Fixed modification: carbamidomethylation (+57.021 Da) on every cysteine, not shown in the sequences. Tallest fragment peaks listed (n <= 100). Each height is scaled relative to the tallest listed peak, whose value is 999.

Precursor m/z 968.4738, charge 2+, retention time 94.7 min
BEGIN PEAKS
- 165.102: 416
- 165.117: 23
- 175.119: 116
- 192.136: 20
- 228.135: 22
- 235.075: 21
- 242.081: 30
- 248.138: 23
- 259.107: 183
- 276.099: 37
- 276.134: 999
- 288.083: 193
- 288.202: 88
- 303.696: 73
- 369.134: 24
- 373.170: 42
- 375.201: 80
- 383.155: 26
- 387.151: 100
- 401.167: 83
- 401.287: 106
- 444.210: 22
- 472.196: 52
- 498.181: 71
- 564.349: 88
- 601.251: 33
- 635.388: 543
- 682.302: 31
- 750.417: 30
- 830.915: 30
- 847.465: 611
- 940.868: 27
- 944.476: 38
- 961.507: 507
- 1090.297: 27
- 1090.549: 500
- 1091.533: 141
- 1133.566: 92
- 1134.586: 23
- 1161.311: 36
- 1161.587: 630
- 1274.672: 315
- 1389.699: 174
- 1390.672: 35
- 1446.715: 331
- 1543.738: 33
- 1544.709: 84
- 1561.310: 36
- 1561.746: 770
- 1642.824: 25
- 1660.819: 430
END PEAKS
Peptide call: FQVDGDLAENPDAYIIR
Probability correct: 99%
Molecular formula: C86H130N22O29
Calculated monoisotopic mass: 1934.9374 Da
Matched intensity: 84%
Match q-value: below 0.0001
Protein match: D-3-phosphoglycerate dehydrogenase (IGS65_000500, A0AAX1K2S6)
Residues: 23-39
Organism: Streptococcus mutans
Precursor neutral mass: 1934.933 Da
Order not shown by the fragments: F1-Q2
Annotated peaks: 175.119 = y1, 228.135 = int(QV), 248.138 = a2, 259.107 = b2-NH3, 276.134 = b2, 288.083 = int(DGD), 288.202 = y2, 375.201 = b3, 387.151 = int(VDGD), 401.167 = int(DGDL), 401.287 = y3, 564.349 = y4, 635.388 = y5, 750.417 = y6, 830.915 = y15++, 847.465 = y7, 944.476 = y8-NH3, 961.507 = y8, 1090.549 = y9, 1161.587 = y10, 1274.672 = y11, 1389.699 = y12, 1446.715 = y13, 1543.738 = y14-H2O, 1544.709 = y14-NH3, 1561.746 = y14, 1660.819 = y15

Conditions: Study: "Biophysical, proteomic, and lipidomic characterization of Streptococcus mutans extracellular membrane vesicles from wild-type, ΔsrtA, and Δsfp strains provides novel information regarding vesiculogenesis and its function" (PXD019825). Organism: Streptococcus mutans serotype C. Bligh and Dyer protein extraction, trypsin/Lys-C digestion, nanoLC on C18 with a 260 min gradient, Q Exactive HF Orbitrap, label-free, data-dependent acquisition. Conditions of this sample: material: cytoplasmic membrane; medium: Terleckyj defined medium; genotype: sfp deletion. enzyme=trypsin. Acquisition instrument: Q Exactive HF.